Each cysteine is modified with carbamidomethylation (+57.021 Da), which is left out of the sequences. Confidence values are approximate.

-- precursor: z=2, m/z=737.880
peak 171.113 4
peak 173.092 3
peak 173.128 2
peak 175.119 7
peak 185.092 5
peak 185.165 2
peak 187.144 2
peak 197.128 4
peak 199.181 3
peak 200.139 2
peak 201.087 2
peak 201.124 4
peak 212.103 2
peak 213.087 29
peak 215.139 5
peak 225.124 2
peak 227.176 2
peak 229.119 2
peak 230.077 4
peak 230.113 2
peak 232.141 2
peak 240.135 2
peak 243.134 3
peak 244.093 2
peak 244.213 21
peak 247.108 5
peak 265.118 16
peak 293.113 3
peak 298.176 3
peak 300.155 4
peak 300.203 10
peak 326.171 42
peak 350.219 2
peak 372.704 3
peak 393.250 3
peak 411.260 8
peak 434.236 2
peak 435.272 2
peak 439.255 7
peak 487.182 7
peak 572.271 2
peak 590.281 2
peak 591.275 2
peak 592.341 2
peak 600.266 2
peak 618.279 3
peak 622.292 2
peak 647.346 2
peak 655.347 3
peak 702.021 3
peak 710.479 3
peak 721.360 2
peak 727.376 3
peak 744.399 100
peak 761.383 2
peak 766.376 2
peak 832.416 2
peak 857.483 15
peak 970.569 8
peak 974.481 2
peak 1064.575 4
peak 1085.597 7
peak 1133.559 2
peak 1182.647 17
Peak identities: int TA (173.092); y1 (175.119); int PD-CO (185.092); int LI-CO (199.181); int DL-CO (201.124); int PN (212.103); int PD (213.087); int LI (227.176); int DL (229.119); a2 (265.118); b2 (293.113); int PDL (326.171); y7++ (372.704); y4 (434.236); int PDLI (439.255); b4-H2O (487.182); a5 (590.281); b5-H2O (600.266); b5 (618.279); y6 (647.346); y7-NH3 (727.376); y7 (744.399); y8 (857.483); y9 (970.569); y10 (1085.597); y11 (1182.647)
Top hit: EYPDLIPNVSTAR
Reliability: near certain, 99%
Other possibilities: n/a
Modified residues: none
Molecular formula: C65H103N17O22
Calculated monoisotopic mass: 1473.7464 Da
Share of listed intensity explained: 70%
Backbone bonds with an ion: 8 of 12
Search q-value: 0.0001
Source protein: Fe-hydrogenase, putative (EHI_073390, C4LXK4)
Protein positions: 193-205
Taxon: Entamoeba histolytica
Observed mass: 1473.745 Da

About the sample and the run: Material from Entamoeba histolytica HM-1:IMSS was analysed. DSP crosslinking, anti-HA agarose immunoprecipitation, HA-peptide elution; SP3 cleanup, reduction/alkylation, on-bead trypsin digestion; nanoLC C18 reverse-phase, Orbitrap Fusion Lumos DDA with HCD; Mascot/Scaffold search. Sample conditions: strain: HM-1:IMSS; material: trophozoites; genotype: HA-EhRacM overexpression; treatment: DSP crosslinking; medium: BIS medium; extract: anti-HA co-immunoprecipitation eluate. Proteins were proteolysed with trypsin. Run on Orbitrap Fusion Lumos.